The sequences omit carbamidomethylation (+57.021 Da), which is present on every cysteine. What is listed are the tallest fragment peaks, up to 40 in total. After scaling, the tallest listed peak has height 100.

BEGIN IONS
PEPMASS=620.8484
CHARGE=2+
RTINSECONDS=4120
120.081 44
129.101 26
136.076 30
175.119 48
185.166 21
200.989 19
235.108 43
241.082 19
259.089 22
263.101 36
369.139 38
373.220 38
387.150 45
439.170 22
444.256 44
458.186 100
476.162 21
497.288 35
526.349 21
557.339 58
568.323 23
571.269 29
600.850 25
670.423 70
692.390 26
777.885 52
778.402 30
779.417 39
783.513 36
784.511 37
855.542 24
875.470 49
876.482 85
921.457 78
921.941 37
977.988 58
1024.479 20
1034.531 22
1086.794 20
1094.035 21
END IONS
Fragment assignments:
y1+ 175.119
y3+ 373.220
y4+ 444.256
y5+ 557.339
y6+ 670.423
y7+ 783.513
b2+ 259.089
b3+ 387.150
b4+ 458.186
b5+ 571.269
b2-H2O+ 241.082
b3-H2O+ 369.139
b7-H2O+ 779.417
y7+ iso1 784.511
Likeliest peptide: (fo)-ETQALILAPTR 90%
Elemental formula: C54H93N15O18
Calculated mass: 1239.6823 Da
Intensity explained: 41%
Cleavages seen: 8 of 10
Stretches of unproven order: E1-T2, P9-T10

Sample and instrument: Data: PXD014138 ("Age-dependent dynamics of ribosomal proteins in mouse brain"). The sample was sourced from Mus musculus. Ribosome-enriched fractions briefly run into 1D SDS gel, reduced (DTT), alkylated (iodoacetamide), in-gel trypsin digested; nano-LC on 500 mm x 75 µm C18 column (Ultimate 3000) with Orbitrap Fusion, DDA and DIA acquisition. Recorded for this sample: strain: CD-1 IGS. The peptides come from proteins digested with trypsin. What were the spectra measured on? Orbitrap Fusion.